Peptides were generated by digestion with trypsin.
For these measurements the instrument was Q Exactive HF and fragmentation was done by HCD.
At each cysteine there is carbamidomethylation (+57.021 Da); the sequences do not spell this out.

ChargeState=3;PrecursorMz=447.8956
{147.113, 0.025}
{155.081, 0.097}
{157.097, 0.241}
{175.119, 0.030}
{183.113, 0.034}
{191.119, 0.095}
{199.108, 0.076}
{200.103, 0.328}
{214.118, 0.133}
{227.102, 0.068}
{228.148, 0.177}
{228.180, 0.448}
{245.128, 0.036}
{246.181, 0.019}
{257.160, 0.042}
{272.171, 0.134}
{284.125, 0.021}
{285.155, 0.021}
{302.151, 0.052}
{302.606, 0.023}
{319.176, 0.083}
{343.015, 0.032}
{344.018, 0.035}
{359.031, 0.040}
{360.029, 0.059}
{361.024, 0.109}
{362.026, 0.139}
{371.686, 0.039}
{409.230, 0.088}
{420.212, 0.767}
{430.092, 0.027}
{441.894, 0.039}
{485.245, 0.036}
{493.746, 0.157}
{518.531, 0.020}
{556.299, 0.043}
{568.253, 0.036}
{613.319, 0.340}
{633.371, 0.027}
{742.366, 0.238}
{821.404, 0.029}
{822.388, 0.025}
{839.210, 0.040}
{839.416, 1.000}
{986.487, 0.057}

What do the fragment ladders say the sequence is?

Precursor m/z 447.8956, charge 3+, neutral mass 1340.665 Da.

y ladder (C-terminus first), start = water + proton (19.018):
y1 175.119: +156.101 = R
y2 272.171: +97.052 = P
y3 409.230: +137.059 = H
y4 556.299: +147.069 = F
y5 613.319: +57.020 = G
y6 742.366: +129.047 = E
y7 839.416: +97.050 = P
y8 986.487: +147.071 = F
The whole peptide (MH+) lies 355.19 above the last y ion, matching a gap (residues unknown)

b ladder as read from the N-terminus, with a proton (1.007) as the base:
b? 157.097: +156.090 = tentatively R, or G + V, order unknown
b? 214.118: +57.021 = G
b? 285.155: +71.037 = A

Between the cleavages of b 285.155 and y 986.487, by the precursor mass: 71.04 = A

What the steps support is [156.090 Da]GAAFPEGFHPR; they leave the rest open.

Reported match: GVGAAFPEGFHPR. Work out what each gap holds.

156.090 Da is GV, whose residues add up to 156.090.
Whole peptide: calculated 1340.663 Da, measured 1340.665.

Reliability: almost certain
Fragment matches:
y7 839.42
y7++ 420.21
y5 613.32
int. GAA 200.10
b2 157.10
y6 742.37
y8++ 493.75
y2 272.17
b3 214.12
y3 409.23
int. PE-CO 199.11
int. PE 227.10
y8 986.49
y4 556.30
a4 257.16
y6++ 371.69
p-H2O+++ 441.89
int. PEGFH 568.25
int. FP 245.13
b6-H2O 485.25
y1 175.12
y7-H2O 821.40
y7-NH3 822.39
int. PEG 284.13
b4 285.16